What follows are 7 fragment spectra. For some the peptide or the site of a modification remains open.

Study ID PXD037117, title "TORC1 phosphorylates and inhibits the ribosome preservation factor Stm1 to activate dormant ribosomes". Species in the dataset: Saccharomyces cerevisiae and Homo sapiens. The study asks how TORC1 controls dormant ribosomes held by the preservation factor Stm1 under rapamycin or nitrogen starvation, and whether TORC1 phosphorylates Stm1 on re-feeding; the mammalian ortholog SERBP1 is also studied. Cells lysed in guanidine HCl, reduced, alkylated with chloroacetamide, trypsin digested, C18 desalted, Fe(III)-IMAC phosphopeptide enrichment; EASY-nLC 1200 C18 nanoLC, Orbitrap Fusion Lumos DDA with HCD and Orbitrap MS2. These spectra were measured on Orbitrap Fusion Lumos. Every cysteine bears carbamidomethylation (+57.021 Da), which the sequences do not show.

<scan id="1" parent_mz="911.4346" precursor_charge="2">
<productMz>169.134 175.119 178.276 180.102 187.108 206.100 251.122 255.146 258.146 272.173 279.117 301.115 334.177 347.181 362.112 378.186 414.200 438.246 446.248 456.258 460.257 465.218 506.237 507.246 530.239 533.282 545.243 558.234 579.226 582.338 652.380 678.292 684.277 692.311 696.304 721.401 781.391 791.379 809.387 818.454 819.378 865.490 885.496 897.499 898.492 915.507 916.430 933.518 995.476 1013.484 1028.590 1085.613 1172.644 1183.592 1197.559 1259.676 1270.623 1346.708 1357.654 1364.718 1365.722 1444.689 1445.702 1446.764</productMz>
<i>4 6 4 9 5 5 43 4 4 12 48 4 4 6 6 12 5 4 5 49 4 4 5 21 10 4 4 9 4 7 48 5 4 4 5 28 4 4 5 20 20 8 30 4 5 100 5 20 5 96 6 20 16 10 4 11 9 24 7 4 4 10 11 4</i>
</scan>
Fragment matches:
mz,ion
175.119,y1
272.173,y2
456.258,y4
652.380,y6
819.378,y7
916.430,y8
1013.484,y9
507.246,y9^2+
1183.592,y11
1270.623,y12
1357.654,y13
1444.689,y14
279.117,b2
378.186,b3
465.218,b4
696.304,b7
809.387,b8
255.146,y2-17
438.246,y4-18
721.401,y7-98
818.454,y8-98
915.507,y9-98
995.476,y9-18
1028.590,y10-98
1085.613,y11-98
1172.644,y12-98
1259.676,y13-98
1346.708,y14-98
678.292,b7-18
791.379,b8-18
251.122,a2
781.391,a8
187.108,internal VS
258.146,internal SGL
334.177,internal FVS
362.112,internal PPS(ph)
558.234,internal PPS(ph)PV
1445.702,y14 isotope
Proposed sequence: MFVSSSGLPPS(ph)PVPSPR
Confidence in the match: 99%
Next best: none
Modifications: phosphorylation on S11 | Chemical formula: C78H125N20O26PS | Precursor error: +0.8 ppm | Measured neutral mass: 1820.855 Da | Order not shown by the fragments: M1-F2, P12-V13, P14-S15

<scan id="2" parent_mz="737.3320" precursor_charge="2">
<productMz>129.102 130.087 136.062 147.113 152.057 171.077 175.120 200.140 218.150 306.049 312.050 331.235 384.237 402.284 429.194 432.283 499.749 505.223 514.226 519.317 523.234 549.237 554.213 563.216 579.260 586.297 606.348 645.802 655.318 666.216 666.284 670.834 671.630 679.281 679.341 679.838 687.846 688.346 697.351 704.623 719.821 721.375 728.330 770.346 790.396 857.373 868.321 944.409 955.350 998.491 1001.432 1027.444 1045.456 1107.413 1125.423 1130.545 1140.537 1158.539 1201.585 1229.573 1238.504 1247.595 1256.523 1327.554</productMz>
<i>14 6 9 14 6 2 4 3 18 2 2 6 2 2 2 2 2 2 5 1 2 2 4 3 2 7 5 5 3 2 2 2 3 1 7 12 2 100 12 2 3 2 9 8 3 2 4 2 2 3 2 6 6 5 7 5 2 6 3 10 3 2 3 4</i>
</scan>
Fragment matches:
mz,ion
147.113,y1
218.150,y2
331.235,y3
432.283,y4
519.317,y5
606.348,y6
721.375,y7
384.237,b3
586.297,b5
868.321,b7
955.350,b8
1256.523,b11
1327.554,b12
129.102,y1-18
130.087,y1-17
790.396,y8-98
655.318,b6-98
770.346,b7-98
857.373,b8-98
429.194,b8-98^2+
944.409,b9-98
1045.456,b10-98
1125.423,b10-18
523.234,b10-98^2+
563.216,b10-18^2+
1158.539,b11-98
1238.504,b11-18
1229.573,b12-98
200.140,a2
688.346,precursor-98^2+
728.330,precursor-18^2+
Proposed sequence: LNRSDS(ph)DSSTLAK
Confidence in the match: 95%
Next best: LNRS(ph)DSDSSTLAK 5%
The peaks do not settle the modification site.
Modifications: phosphorylation on S6 | Chemical formula: C55H97N18O27P | Precursor error: -0.9 ppm | Measured neutral mass: 1472.649 Da | Order not shown by the fragments: L1-R3, S4-D5

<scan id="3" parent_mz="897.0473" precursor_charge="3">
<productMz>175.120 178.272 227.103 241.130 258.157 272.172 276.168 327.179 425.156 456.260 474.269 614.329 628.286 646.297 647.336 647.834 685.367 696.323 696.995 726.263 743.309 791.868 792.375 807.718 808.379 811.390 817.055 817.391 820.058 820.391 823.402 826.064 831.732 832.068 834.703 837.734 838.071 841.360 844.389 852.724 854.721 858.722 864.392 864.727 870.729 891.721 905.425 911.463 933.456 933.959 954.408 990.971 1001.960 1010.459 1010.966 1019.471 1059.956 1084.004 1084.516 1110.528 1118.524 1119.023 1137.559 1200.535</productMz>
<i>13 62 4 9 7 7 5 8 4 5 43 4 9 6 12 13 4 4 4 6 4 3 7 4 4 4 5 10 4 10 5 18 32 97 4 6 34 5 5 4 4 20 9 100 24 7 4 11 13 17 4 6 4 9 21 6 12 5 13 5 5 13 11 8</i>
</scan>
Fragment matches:
mz,ion
175.120,y1
276.168,y2
474.269,y4
696.323,y12^2+
258.157,b2
425.156,b3
726.263,b5
456.260,y4-18
614.329,y6-98
685.367,y7-98
911.463,y9-98
1137.559,y11-98
647.336,y12-98^2+
933.456,y18-98^2+
990.971,y19-98^2+
1084.004,y20-98^2+
241.130,b2-17
327.179,b3-98
628.286,b5-98
1200.535,b11-98
791.868,b14-98^2+
864.392,precursor-98^3+
647.834,y12-98^2+ isotope
933.959,y18-98^2+ isotope
Proposed sequence: TRS(ph)WDSSSPVDRPEPEAAS(ph)PTTR
Confidence in the match: 95%
Next best: none
Modifications: phosphorylation on S3 and phosphorylation on S19 | Chemical formula: C105H167N33O46P2 | Precursor error: -0.6 ppm | Measured neutral mass: 2688.120 Da | Order not shown by the fragments: T1-R2, W4-D5, S6-D11, R12-S19, P20-T21

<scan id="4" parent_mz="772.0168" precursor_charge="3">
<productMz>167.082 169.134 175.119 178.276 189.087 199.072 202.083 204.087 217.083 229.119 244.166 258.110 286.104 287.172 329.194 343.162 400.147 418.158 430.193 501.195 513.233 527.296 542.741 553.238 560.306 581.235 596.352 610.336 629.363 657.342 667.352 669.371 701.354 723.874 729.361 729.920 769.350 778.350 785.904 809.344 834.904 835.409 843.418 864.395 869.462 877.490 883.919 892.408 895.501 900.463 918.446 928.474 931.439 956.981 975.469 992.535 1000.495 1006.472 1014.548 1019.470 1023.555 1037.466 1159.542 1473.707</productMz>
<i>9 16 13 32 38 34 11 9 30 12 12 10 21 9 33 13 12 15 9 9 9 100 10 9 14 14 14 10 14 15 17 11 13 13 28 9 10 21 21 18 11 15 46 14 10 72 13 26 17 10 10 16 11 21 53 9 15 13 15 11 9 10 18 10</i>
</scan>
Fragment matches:
mz,ion
175.119,y1
329.194,y3
527.296,y5
975.469,y9
778.350,y14^2+
892.408,y16^2+
217.083,b2
418.158,b5
610.336,y6-98
667.352,y7-98
877.490,y9-98
1014.548,y10-98
729.361,y14-98^2+
769.350,y14-18^2+
785.904,y15-98^2+
843.418,y16-98^2+
928.474,y18-98^2+
956.981,y19-98^2+
1000.495,y20-98^2+
199.072,b2-18
286.104,b3-18
400.147,b5-18
513.233,b6-18
189.087,a2
202.083,internal SGG
229.119,internal ID
258.110,internal EQ
343.162,internal GGID
Proposed sequence: DTSGGIDLGEEQHPLGT(ph)PTPGR
Confidence in the match: 98%
Next best: none
Modifications: phosphorylation on T17 | Chemical formula: C93H149N28O39P | Precursor error: +0.5 ppm | Measured neutral mass: 2313.029 Da | Order not shown by the fragments: D1-T2, S3-G5, D7-L8, G9-H13, P14-T17, P18-T19, P20-G21

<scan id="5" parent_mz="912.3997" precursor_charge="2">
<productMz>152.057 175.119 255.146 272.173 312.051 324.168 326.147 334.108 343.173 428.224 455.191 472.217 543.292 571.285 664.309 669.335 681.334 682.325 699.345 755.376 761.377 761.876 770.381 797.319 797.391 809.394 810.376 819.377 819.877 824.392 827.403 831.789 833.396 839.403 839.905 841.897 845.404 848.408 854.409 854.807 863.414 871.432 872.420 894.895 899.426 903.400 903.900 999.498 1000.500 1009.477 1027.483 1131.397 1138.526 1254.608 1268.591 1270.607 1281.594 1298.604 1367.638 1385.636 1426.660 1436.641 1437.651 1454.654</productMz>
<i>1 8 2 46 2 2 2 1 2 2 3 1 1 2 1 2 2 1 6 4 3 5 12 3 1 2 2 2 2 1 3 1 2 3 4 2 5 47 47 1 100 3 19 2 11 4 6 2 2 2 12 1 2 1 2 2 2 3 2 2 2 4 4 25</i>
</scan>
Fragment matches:
mz,ion
175.119,y1
272.173,y2
797.319,y7
819.377,y14^2+
343.173,b3
472.217,b4
571.285,b5
699.345,b6
770.381,b7
899.426,b8
1027.483,b9
1298.604,b12
1385.636,b13
255.146,y2-17
428.224,y4-98
827.403,y8-98
1254.608,y12-98
326.147,b3-17
455.191,b4-17
681.334,b6-18
682.325,b6-17
1009.477,b9-18
1454.654,b14-98
543.292,a5
871.432,a8
999.498,a9
1270.607,a12
863.414,precursor-98^2+
903.400,precursor-18^2+
819.877,y14^2+ isotope
903.900,precursor-18^2+ isotope
1000.500,a9 isotope
Proposed sequence: ADREVQAEQPSSSS(ph)PR
Confidence in the match: 98%
Next best: none
Modifications: phosphorylation on S14 | Chemical formula: C69H115N24O32P | Precursor error: +0.1 ppm | Measured neutral mass: 1822.785 Da | Order not shown by the fragments: A1-D2, P10-S12

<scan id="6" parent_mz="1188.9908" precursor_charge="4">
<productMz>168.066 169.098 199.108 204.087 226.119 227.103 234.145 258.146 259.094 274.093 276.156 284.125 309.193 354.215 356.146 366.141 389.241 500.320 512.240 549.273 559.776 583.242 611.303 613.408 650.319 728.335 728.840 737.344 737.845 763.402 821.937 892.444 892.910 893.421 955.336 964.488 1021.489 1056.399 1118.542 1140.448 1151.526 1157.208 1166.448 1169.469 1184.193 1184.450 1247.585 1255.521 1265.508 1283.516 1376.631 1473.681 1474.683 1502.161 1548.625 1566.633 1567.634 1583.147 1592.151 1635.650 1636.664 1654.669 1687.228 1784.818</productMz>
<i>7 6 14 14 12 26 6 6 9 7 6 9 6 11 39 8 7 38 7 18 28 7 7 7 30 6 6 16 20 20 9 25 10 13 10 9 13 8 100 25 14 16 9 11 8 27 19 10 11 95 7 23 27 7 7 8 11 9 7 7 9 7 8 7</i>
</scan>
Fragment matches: -
Proposed sequence: none found
Measured neutral mass: 4751.934 Da

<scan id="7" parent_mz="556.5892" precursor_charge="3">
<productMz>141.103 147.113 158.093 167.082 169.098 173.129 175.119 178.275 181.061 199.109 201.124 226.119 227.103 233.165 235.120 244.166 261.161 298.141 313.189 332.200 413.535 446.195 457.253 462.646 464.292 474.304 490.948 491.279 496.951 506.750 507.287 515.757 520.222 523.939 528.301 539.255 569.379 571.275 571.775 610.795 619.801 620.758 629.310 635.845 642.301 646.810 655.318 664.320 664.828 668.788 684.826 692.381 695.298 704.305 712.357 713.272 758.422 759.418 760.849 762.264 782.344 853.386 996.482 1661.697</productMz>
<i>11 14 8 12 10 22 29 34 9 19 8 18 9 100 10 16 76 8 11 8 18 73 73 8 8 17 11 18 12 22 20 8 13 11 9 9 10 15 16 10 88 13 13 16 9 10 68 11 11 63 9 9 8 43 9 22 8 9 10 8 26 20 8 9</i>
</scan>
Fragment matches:
mz,ion
175.119,y1
457.253,y5
520.222,y10^2+
668.788,y13^2+
446.195,y13^3+
704.305,y14^2+
760.849,y15^2+
261.161,b2
332.200,b3
158.093,y1-17
506.750,y11-98^2+
571.275,y12-98^2+
619.801,y13-98^2+
655.318,y14-98^2+
695.298,y14-18^2+
233.165,a2
141.103,internal AP-28
169.098,internal AP
199.109,internal PE-28
227.103,internal PE
298.141,internal APE
571.775,y12-98^2+ isotope
Proposed sequence: FLAPEASGRDS(ph)PGGAR
Confidence in the match: 85%
Next best: FLAPEAS(ph)GRDSPGGAR 15%
The peaks do not settle the modification site.
Modifications: phosphorylation on S11 | Chemical formula: C67H107N22O26P | Precursor error: -0.4 ppm | Measured neutral mass: 1666.746 Da | Order not shown by the fragments: P4-A6, S7-S11, P12-A15